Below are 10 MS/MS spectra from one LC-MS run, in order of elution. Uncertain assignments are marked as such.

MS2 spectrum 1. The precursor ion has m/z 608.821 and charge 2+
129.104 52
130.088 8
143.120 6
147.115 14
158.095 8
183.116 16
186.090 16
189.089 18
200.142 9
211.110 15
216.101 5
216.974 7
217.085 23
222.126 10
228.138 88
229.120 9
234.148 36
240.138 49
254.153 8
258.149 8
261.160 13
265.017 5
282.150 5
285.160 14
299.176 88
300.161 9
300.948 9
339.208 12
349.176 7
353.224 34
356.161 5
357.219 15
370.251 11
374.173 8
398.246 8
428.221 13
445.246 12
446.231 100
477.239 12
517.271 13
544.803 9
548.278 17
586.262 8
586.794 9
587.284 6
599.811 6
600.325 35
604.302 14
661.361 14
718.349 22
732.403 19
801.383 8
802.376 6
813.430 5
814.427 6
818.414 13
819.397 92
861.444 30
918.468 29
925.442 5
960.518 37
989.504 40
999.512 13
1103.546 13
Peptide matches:
#1 INAVTNSAPN[Deamidated]SK 99%
Monoisotopic mass: 1215.6095 Da; Intensity explained: 60%; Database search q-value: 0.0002; From protein: D-alanine--D-alanyl carrier protein ligase (dltA, A0A1D2LZF9)
Identified fragments:
y4+: 446.231
y8+: 819.397
b2+: 228.138
b3+: 299.176
y1-H2O+: 129.104
y10+: 989.504
y2+: 234.148
y9+: 918.468
y7+: 718.349
int NA: 186.090
b2-NH3+: 211.110
y6+: 604.302
y1+: 147.115
int NAV: 285.160
y11+: 1103.546
y4-H2O+: 428.221
y5+: 517.271
a4+: 370.251
a2+: 200.142
y1-NH3+: 130.088
int TNSA: 374.173
int NA-CO: 158.095
y8-H2O+: 801.383
b4+: 398.246
y3+: 349.176
y8-NH3+: 802.376
prec-H2O++: 599.811
int TN: 216.101
b3-NH3+: 282.150

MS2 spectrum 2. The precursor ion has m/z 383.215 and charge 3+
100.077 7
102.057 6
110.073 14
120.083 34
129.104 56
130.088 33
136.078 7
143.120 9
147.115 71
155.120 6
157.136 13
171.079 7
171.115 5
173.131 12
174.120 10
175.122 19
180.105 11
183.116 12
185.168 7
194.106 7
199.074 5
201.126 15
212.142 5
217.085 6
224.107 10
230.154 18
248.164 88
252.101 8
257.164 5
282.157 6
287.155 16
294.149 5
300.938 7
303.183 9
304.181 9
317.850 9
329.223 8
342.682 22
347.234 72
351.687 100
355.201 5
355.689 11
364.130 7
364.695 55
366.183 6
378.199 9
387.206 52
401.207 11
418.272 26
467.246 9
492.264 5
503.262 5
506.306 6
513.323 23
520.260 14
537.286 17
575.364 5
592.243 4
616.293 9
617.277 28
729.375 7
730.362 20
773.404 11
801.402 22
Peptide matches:
#1 FRSEN[Ammonia-loss]LAVTK 75%
Identified fragments:
y2+: 248.164
y3+: 347.234
y1+: 147.115
y1-H2O+: 129.104
F immonium: 120.083
y1-NH3+: 130.088
b5+: 617.277
y4+: 418.272
b7+: 801.402
b6+: 730.362
y2-H2O+: 230.154
b2-NH3+: 287.155
y4-NH3++: 201.126
b4+: 520.260
b7++: 401.207
a7+: 773.404
y3++: 174.120
int AV-CO: 143.120
b2+: 304.181
y3-H2O+: 329.223
E immonium: 102.057
y8+++: 282.157
int SE: 217.085
int SE-H2O: 199.074
y9-NH3++: 492.264
int AV: 171.115

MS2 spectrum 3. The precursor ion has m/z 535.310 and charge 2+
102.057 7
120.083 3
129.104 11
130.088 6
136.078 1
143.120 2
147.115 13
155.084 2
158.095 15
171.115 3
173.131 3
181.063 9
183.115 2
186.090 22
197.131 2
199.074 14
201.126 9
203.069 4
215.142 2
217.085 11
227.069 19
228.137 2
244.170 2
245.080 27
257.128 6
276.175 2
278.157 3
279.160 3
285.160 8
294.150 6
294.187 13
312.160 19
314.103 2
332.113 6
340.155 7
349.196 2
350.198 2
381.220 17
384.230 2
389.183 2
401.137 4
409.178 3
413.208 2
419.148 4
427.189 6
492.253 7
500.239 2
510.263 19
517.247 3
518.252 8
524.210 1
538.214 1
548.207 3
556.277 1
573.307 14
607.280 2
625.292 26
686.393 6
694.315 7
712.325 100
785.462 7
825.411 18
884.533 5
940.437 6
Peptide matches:
#1 [Carbamidomethyl]-GAVVLPNGTGK 70%
Identified fragments:
b2+: 186.090
a2+: 158.095
y6+: 573.307
y1+: 147.115
y1-H2O+: 129.104
b3+: 285.160
y8+: 785.462
y7+: 686.393
y1-NH3+: 130.088
y9+: 884.533
b4+: 384.230
y6-NH3+: 556.277

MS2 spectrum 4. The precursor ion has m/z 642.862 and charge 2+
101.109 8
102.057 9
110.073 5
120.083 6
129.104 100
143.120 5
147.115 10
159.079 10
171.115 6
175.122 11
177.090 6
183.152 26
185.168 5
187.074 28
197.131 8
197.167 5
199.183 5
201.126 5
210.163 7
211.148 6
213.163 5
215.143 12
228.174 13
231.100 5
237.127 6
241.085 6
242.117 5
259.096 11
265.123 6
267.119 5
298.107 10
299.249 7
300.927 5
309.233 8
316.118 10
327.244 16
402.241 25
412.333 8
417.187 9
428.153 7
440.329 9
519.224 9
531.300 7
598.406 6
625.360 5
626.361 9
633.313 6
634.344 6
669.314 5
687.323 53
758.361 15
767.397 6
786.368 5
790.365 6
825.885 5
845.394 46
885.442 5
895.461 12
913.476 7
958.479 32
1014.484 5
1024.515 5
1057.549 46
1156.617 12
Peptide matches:
#1 KVVISAPASGD[Dehydrated]MK 50%
#2 KVVISAPAS[Dehydrated]GDMK 30%
Identified fragments, assuming the first:
y1-H2O+: 129.104
y7+: 687.323
y9+: 845.394
y11+: 1057.549
y10+: 958.479
b3+: 327.244
y8+: 758.361
b2+: 228.174
y12+: 1156.617
y1+: 147.115
b4+: 440.329
a1+: 101.109
b3-H2O+: 309.233
a4+: 412.333
b2-H2O+: 210.163
a3+: 299.249
b2-NH3+: 211.148
b6+: 598.406
prec-NH3++: 634.344
y7-H2O+: 669.314

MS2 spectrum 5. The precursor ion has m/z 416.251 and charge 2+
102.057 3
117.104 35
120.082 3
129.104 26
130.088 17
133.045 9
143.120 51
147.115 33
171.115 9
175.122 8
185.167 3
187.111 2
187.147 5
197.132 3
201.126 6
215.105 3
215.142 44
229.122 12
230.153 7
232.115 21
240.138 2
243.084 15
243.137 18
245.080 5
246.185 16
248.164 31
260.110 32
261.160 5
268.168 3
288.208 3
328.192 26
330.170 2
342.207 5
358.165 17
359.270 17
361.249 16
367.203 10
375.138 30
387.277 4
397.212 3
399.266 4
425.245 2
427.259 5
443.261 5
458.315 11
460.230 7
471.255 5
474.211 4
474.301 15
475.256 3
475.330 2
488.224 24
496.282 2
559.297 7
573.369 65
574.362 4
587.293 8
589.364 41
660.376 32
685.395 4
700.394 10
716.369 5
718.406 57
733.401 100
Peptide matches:
#1 IEDILTK 90%
Monoisotopic mass: 830.4749 Da; Intensity explained: 34%
Identified fragments:
y6+: 718.406
a2+: 215.142
y5+: 589.364
y1+: 147.115
y2+: 248.164
y1-H2O+: 129.104
b2+: 243.137
b3+: 358.165
y1-NH3+: 130.088
y3+: 361.249
y6-H2O+: 700.394
y2-H2O+: 230.153
int DIL: 342.207
b4+: 471.255
E immonium: 102.057
a3+: 330.170

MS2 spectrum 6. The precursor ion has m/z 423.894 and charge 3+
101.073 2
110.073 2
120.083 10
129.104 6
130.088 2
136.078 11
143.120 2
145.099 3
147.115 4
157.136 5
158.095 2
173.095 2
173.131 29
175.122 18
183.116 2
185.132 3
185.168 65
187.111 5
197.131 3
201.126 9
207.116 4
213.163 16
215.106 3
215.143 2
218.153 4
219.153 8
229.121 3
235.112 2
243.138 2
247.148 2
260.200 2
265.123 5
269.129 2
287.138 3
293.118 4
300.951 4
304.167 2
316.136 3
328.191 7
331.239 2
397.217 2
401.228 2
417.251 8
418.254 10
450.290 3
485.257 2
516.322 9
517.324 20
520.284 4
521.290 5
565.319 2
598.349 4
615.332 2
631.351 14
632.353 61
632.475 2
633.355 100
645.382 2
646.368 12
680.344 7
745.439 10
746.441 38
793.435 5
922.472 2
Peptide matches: no peptide assigned

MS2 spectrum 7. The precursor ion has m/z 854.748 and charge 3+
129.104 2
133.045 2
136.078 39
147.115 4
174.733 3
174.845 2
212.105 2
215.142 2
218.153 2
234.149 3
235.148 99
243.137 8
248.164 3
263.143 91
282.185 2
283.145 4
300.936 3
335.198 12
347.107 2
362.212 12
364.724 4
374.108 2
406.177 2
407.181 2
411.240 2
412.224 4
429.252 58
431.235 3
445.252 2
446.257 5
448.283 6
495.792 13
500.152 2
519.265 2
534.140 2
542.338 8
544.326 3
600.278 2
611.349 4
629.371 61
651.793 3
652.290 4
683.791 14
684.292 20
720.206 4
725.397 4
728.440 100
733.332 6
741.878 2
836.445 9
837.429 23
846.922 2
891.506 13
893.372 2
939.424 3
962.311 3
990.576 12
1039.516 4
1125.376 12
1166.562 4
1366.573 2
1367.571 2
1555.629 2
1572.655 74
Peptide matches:
#1 M[Oxidation]RVN[Deamidated]ITLKC[Carbamidomethyl]TEC[Carbamidomethyl]GEQNYISTK 75%
#2 M[Oxidation]RVNITLKC[Carbamidomethyl]TEC[Carbamidomethyl]GEQNYISTK isolated at M+1 15%
From protein: Large ribosomal subunit protein bL33 (rpmG, A0A1D2L7K7)
Identified fragments, assuming the first:
y13-NH3+: 1572.655
Y immonium: 136.078
y3+: 335.198
y4+: 448.283
y5+: 611.349
y6+: 725.397
y1+: 147.115
y9+: 1039.516
y2+: 248.164
y10++: 600.278
y1-H2O+: 129.104
C(cam) immonium: 133.045

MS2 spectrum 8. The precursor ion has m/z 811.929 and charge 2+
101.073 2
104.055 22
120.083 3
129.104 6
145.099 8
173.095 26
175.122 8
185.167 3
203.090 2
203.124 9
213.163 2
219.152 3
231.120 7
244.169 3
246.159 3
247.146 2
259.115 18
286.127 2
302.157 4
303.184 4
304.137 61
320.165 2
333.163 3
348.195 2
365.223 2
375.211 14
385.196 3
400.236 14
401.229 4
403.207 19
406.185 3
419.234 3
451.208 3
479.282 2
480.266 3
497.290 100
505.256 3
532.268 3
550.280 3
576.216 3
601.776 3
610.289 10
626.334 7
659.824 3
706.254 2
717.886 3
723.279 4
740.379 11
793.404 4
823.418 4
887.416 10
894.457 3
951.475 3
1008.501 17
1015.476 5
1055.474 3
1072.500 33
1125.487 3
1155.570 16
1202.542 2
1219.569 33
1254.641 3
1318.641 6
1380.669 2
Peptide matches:
#1 VIGSNGSLTGYAGGVNR isolated at M+1 30%
#2 VIGSN[Deamidated]GSLTGYAGGVNR 5%
Identified fragments, assuming the first:
y1+: 175.122
y8+: 793.404
y9+: 894.457
a2+: 185.167
b2+: 213.163

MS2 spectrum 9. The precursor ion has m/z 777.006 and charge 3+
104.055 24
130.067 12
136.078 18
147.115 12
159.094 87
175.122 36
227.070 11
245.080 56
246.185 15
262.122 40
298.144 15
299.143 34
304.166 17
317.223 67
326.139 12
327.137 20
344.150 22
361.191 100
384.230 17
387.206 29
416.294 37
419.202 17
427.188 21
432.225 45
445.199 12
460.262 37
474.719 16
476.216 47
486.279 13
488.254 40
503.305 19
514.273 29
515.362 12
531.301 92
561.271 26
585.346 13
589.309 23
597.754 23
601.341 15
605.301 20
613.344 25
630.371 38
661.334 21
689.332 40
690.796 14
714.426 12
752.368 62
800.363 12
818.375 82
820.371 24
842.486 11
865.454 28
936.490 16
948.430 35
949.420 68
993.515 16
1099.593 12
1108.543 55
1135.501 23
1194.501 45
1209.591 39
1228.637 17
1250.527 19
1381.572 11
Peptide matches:
#1 IGETHD[Dehydrated]GGAQMDWMEQEQER 35%
#2 IGET[Dehydrated]HDGGAQMDWMEQEQER 30%
#3 IGE[Dehydrated]THDGGAQMDWMEQEQER 20%
From protein: Elongation factor G (fusA, A0A1D2JVD7)
Identified fragments, assuming the first:
W immonium: 159.094
y6+: 818.375
y7+: 949.420
y3+: 432.225
b12+: 1194.501
y5+: 689.332
y1+: 175.122
b10+: 948.430
y4+: 561.271
M immonium: 104.055
b9+: 820.371
y8+: 1135.501
b12++: 597.754
y9+: 1250.527
y2+: 304.166
b10++: 474.719
b13++: 690.796
y6-H2O+: 800.363
y10+: 1381.572

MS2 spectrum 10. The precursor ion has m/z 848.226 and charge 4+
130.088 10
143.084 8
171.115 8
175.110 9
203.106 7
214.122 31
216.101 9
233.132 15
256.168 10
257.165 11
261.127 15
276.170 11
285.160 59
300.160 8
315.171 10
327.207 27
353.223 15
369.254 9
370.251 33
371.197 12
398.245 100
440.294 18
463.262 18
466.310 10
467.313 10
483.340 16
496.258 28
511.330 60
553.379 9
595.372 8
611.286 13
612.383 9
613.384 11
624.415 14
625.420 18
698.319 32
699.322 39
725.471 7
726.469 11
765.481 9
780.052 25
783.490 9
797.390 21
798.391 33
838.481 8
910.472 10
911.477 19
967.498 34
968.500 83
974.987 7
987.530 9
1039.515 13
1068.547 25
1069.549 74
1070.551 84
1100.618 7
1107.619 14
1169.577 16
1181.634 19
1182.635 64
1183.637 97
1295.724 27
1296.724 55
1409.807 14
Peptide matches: not identified

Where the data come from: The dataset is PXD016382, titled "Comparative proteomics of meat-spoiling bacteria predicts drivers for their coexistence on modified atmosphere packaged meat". Protease for the digest: trypsin. Instrument: Q Exactive HF-X (fragmentation by HCD).